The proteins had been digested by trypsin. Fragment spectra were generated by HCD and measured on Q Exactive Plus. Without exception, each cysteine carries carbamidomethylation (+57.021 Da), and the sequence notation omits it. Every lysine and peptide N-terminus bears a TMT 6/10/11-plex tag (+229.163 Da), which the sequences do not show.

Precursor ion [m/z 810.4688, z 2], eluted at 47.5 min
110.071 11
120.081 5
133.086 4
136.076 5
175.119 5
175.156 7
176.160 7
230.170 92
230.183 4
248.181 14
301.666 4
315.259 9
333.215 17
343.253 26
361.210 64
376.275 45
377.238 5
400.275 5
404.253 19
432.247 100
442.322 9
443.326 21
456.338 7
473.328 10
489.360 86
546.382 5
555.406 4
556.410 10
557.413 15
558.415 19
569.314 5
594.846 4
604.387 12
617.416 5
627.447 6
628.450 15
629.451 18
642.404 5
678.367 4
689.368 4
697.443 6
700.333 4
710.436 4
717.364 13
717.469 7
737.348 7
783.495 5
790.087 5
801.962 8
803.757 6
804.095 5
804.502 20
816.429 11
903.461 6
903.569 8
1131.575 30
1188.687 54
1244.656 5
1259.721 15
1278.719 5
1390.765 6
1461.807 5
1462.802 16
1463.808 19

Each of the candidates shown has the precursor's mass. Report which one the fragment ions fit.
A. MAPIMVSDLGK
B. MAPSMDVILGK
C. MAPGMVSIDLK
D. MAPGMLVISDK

C, namely MAPGMVSIDLK. The b and y ions that match come to 8 for A, 8 for B, 16 for C and 9 for D.

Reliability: 0.99
Peak assignments: 230.170 intact tag; 333.215 a1; 361.210 b1; 376.275 y1; 404.253 a2; 432.247 b2; 489.360 y2; 594.846 y9^2; 604.387 y3; 689.368 a5; 717.364 b5; 717.469 y4; 804.502 y5; 816.429 b6; 903.461 b7; 903.569 y6; 1131.575 b9; 1188.687 y9; 1244.656 b10; 1259.721 y10